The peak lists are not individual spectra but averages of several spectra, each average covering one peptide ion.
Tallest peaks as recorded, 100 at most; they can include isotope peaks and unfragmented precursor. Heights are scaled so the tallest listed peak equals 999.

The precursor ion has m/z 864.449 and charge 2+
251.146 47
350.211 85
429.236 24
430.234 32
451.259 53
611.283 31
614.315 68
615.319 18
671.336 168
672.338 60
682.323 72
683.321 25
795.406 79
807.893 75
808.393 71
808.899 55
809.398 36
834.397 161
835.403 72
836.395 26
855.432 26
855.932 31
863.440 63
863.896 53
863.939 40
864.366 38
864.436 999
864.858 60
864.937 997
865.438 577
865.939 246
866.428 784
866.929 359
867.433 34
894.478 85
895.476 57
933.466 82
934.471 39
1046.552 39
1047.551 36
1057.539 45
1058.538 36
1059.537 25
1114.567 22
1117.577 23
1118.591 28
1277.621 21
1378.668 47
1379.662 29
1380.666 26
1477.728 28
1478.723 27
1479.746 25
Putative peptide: IHVTC(cam)ALVYGPSPTGR
Chance of being right: 0.99
Modifications: carbamidomethylation on C5 | Calculated monoisotopic mass: 1726.8825 Da | Share of listed intensity explained: 77% | Backbone bonds with an ion: 11 of 15
Peak assignments: 864.436 is prec 2+, 864.937 is prec 2+ 13C, 865.438 is prec 2+ 13C2, 865.939 is prec 2+ 13C3, 671.336 is y7, 834.397 is y8, 350.211 is b3, 894.478 is b8, 933.466 is y9, 795.406 is b7, 807.893 is y15 2+, 835.403 is y8 13C, 682.323 is b6, 808.393 is y15 2+ 13C, 614.315 is y6, 672.338 is y7 13C, 895.476 is b8 13C, 808.899 is y15 2+ 13C2, 451.259 is b4, 1378.668 is y13, 251.146 is b2, 1057.539 is b9, 934.471 is y9 13C, 1046.552 is y10, 1058.538 is b9 13C, 1047.551 is y10 13C, 809.398 is y15 2+ 13C3, 430.234 is y4, 855.932 is prec-NH3 2+, 611.283 is b5, 1379.662 is y13 13C, 1118.591 is y11 13C, 1477.728 is y14, 1478.723 is y14 13C, 1380.666 is y13 13C2, 836.395 is y8 13C2, 855.432 is prec-H2O 2+, 683.321 is b6 13C, 1479.746 is y14 13C2, 1059.537 is b9 13C2, 1117.577 is y11, 1114.567 is b10, 1277.621 is y12, 615.319 is y6 13C

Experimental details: The material is from Zea mays. The technique used to fragment the peptides was CID.